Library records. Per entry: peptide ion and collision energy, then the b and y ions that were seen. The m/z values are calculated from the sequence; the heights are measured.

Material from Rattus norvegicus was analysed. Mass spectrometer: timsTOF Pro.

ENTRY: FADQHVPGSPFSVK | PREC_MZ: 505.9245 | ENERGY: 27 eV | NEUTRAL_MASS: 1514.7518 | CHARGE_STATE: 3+
ProductMz | Relative [%] | label
--- | --- | ---
300.13 | 29 | b5^2+
333.21 | 23 | y3
349.67 | 39 | b6^2+
409.72 | 25 | y8^2+
462.20 | 23 | b4
470.22 | 22 | b9^2+
480.28 | 21 | y4
518.75 | 30 | b10^2+
527.79 | 48 | y10^2+
577.33 | 22 | y5
591.82 | 31 | y11^2+
599.26 | 59 | b5
649.33 | 38 | y12^2+
664.37 | 34 | y6
684.85 | 26 | y13^2+
698.33 | 29 | b6
721.39 | 37 | y7
818.44 | 100 | y8
852.40 | 4 | b8
917.51 | 20 | y9
939.43 | 26 | b9
1054.57 | 19 | y10

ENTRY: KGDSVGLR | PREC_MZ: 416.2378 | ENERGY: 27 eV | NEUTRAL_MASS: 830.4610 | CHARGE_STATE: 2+
ProductMz | Relative [%] | label
--- | --- | ---
288.20 | 9 | y2
345.22 | 12 | y3
388.18 | 3 | b4
444.29 | 9 | y4
487.25 | 2 | b5
531.32 | 33 | y5
646.35 | 23 | y6
657.36 | 6 | b7
703.37 | 100 | y7

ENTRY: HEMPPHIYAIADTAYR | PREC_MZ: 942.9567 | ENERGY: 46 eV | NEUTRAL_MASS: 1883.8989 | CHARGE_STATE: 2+
ProductMz | Relative [%] | label
--- | --- | ---
267.11 | 81 | b2
398.15 | 100 | b3
510.27 | 8 | y4
592.25 | 58 | b5
809.42 | 18 | y7
842.40 | 93 | b7
880.45 | 36 | y8

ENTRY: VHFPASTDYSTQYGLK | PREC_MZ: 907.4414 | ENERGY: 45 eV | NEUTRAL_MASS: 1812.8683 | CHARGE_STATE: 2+
ProductMz | Relative [%] | label
--- | --- | ---
237.13 | 100 | b2
384.20 | 64 | b3
480.28 | 96 | y4
796.42 | 70 | y7
959.48 | 32 | y8
1334.60 | 25 | b12
1430.68 | 35 | y13
1577.75 | 53 | y14